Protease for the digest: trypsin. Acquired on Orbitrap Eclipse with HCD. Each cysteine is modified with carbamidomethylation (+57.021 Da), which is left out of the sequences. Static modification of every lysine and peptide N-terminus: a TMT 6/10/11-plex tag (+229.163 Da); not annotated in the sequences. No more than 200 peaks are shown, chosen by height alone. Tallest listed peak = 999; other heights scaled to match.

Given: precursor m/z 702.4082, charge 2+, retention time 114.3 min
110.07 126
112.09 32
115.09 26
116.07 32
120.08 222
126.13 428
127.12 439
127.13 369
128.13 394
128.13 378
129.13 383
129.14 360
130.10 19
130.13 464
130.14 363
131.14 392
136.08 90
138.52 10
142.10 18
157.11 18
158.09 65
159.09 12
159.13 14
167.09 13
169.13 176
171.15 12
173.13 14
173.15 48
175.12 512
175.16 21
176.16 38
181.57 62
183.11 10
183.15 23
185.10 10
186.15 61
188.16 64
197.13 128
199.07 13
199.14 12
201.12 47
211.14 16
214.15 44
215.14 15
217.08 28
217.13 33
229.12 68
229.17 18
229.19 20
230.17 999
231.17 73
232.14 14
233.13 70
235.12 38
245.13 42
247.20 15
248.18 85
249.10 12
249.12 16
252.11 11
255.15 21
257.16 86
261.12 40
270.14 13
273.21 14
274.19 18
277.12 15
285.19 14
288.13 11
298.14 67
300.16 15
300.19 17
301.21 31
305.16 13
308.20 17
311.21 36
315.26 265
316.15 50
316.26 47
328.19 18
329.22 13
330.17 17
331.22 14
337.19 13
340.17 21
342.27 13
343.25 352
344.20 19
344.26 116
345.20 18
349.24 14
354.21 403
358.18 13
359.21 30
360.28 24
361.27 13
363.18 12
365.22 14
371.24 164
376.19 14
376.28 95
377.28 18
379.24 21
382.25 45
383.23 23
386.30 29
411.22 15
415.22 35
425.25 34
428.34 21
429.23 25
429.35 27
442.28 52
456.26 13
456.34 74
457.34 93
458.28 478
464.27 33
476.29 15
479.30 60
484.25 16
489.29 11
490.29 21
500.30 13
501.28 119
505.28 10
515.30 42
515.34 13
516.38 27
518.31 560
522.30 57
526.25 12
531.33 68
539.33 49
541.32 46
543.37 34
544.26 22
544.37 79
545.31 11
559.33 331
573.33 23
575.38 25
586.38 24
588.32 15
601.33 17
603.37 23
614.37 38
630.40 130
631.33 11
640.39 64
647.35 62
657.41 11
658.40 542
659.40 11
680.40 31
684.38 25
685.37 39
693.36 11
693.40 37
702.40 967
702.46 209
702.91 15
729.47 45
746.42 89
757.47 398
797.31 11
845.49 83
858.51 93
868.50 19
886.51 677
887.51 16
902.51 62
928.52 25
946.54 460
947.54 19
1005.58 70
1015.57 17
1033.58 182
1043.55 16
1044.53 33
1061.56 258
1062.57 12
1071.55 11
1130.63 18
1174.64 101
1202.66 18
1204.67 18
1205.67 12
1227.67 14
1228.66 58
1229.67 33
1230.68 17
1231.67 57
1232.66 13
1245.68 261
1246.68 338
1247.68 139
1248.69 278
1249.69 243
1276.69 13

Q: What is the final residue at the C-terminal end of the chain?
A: It is arginine (R).

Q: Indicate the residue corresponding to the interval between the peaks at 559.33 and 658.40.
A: Here the gap is 99.07, a match for valine (V) with its residue mass of 99.07.

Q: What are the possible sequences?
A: LDTVVEFPVR
Conf.: confident

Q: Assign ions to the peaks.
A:
112.09  immonium R-NH3
120.08  immonium F
126.13  reporter ion
127.12  reporter ion
127.13  reporter ion
128.13  reporter ion
128.13  reporter ion
129.13  reporter ion
129.14  reporter ion
130.13  reporter ion
130.14  reporter ion
131.14  reporter ion
157.11  y1-H2O
158.09  y1-NH3
169.13  int(PV-CO)
171.15  int(VV-CO)
173.13  int(TV-CO)
175.12  y1
183.11  int(TV-H2O)
197.13  int(PV)
199.07  int(DT-H2O)
199.14  int(VV)
201.12  int(TV)
217.08  int(DT)
217.13  int(FP-CO)
229.12  int(VE)
230.17  whole tag
231.17  whole tag M+1
245.13  int(FP)
249.12  int(EF-CO)
257.16  y2-NH3
274.19  y2
277.12  int(EF)
298.14  int(DTV-H2O)
300.19  int(TVV)
315.26  a1
316.15  int(DTV)
316.26  a1 M+1
328.19  int(VVE)
343.25  b1
344.20  int(FPV)
344.26  b1 M+1
354.21  y3-NH3
358.18  int(VEF-H2O)
371.24  y3
376.19  int(VEF)
415.22  int(DTVV)
429.23  int(TVVE)
458.28  b2
500.30  y4-H2O
501.28  y4-NH3
518.31  y4
531.33  a3
541.32  b3-H2O
559.33  b3
630.40  a4
640.39  b4-H2O
647.35  y5
658.40  b4
659.40  b4 M+1
693.40  precursor-H2O²⁺
702.40  precursor²⁺
702.91  precursor²⁺ M+1
729.47  a5
746.42  y6
757.47  b5
845.49  y7
858.51  a6
868.50  b6-H2O
886.51  b6
887.51  b6 M+1
928.52  y8-H2O
946.54  y8
947.54  y8 M+1
1005.58  a7
1015.57  b7-H2O
1033.58  b7
1043.55  y9-H2O
1044.53  y9-NH3
1061.56  y9
1062.57  y9 M+1
1130.63  b8